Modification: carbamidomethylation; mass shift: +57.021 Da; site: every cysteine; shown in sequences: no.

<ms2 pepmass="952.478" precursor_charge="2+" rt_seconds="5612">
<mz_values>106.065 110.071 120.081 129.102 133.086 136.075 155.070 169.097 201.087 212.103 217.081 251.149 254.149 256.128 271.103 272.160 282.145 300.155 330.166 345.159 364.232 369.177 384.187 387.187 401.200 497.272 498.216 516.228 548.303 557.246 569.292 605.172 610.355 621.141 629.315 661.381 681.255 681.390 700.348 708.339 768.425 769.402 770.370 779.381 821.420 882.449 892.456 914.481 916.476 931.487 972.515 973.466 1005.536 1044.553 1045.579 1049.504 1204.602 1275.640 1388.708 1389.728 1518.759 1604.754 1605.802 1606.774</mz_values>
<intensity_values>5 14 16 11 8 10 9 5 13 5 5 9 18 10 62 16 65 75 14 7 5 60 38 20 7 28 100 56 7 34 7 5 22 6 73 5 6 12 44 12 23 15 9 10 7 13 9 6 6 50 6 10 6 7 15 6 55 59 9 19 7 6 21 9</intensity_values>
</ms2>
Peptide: [+42.0106]-ASVSELACIYSALILHD [almost certain]
Monoisotopic mass: 1902.9397 Da
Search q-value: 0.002
Protein match: Large ribosomal subunit protein P1 (RPLP1, P05386)
Protein's organism: Homo sapiens
Observed mass: 1902.941 Da
Identified fragments: 271.103 -> y2 +HD, 384.187 -> y3 +L, 497.272 -> y4 +I, 610.355 -> y5 +L, 681.390 -> y6 +A, 768.425 -> y7 +S, 931.487 -> y8 +Y, 1204.602 -> y10 +CI, 1275.640 -> y11 +A, 201.087 -> b2 +[+42.0106]-AS, 300.155 -> b3 +V, 387.187 -> b4 +S, 516.228 -> b5 +E, 629.315 -> b6 +L, 700.348 -> b7 +A, 973.466 -> b9 +CI, 282.145 -> b3-H2O, 369.177 -> b4-H2O, 498.216 -> b5-H2O, 272.160 -> a3, 217.081 -> internal SE, 251.149 -> internal LH, 330.166 -> internal SEL, 345.159 -> internal LAC, 364.232 -> internal ILH, 401.200 -> internal SELA, 110.071 -> imm. H, 136.075 -> imm. Y

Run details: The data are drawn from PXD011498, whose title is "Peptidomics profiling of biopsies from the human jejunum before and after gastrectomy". Source organism: Homo sapiens. Recorded for this sample: material: jejunum biopsy tissue; extract: peptides, guanidine HCl homogenate, acetonitrile precipitation, HLB solid phase extraction, reduced and alkylated. Which protease was used? None; the peptides were measured undigested. Tandem mass spectra were obtained on Q Exactive.